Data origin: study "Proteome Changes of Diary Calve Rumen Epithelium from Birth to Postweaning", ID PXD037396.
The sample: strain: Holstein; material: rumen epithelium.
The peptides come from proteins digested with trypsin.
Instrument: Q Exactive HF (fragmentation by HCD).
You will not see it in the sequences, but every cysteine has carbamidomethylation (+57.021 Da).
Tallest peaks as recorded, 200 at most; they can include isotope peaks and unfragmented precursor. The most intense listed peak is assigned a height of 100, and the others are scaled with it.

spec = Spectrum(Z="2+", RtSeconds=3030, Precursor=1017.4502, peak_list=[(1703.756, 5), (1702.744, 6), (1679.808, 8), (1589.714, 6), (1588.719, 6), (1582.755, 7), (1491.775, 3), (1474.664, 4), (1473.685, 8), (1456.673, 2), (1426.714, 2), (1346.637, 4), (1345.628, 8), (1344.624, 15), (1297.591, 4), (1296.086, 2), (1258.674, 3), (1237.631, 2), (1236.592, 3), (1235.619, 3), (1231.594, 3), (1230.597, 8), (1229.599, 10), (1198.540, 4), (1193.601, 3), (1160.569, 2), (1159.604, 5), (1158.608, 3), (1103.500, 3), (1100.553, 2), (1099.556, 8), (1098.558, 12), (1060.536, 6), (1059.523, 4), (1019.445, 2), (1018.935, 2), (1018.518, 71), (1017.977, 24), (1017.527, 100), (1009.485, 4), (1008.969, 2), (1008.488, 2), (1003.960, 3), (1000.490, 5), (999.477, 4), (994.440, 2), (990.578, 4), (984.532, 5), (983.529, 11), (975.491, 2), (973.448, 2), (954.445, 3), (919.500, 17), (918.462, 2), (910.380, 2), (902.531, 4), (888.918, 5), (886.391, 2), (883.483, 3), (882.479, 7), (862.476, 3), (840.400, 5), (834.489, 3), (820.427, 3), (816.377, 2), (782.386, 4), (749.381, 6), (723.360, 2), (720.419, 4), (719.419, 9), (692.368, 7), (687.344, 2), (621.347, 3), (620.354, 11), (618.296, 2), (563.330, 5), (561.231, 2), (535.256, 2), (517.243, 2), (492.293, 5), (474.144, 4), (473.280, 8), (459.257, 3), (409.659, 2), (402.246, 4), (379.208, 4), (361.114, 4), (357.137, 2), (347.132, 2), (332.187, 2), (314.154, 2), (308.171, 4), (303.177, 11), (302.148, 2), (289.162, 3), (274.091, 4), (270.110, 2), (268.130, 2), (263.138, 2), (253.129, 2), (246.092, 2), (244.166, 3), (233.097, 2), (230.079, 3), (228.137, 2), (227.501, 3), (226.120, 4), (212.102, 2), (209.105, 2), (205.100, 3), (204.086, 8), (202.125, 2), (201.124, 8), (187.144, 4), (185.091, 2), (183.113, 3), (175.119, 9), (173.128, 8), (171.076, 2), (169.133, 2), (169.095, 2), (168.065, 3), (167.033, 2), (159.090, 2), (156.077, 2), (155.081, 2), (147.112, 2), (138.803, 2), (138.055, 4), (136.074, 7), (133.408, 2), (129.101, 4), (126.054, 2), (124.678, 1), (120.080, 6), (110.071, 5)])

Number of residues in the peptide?
Residues: 18.

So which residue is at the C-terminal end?
Arginine (R).

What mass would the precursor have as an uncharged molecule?
Taking the proton mass 1.00728 off the m/z and then multiplying by 2 gives 2032.886 Da.

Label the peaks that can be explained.
175.12 y1 +R; 303.18 y3 +GA; 402.25 y4 +V; 473.28 y5 +A; 620.35 y6 +F; 719.42 y7 +V; 882.48 y8 +Y; 983.53 y9 +T; 1098.56 y10 +D; 1229.60 y11 +M; 1344.62 y12 +D; 1702.74 y15 +NDE; 201.12 b2 +VT; 561.23 b5 +MND; 183.11 b2-H2O; 314.15 b3-H2O; 173.13 a2; 474.14 int NDED; 120.08 F immonium; 136.07 Y immonium; 202.13 b2 M+1; 720.42 y7 M+1; 883.48 y8 M+1; 984.53 y9 M+1; 1099.56 y10 M+1; 1100.55 y10 M+2; 1230.60 y11 M+1; 1231.59 y11 M+2; 1345.63 y12 M+1; 1346.64 y12 M+2; 1703.76 y15 M+1

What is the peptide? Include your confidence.
VTMNDEDMDTYVFAVGAR, firm, 99%

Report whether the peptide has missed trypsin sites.
No missed cleavages.

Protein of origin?
PAT complex subunit CCDC47 (CCDC47, Q3ZC50), residues 249 to 266.

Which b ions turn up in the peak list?
b2 and b5.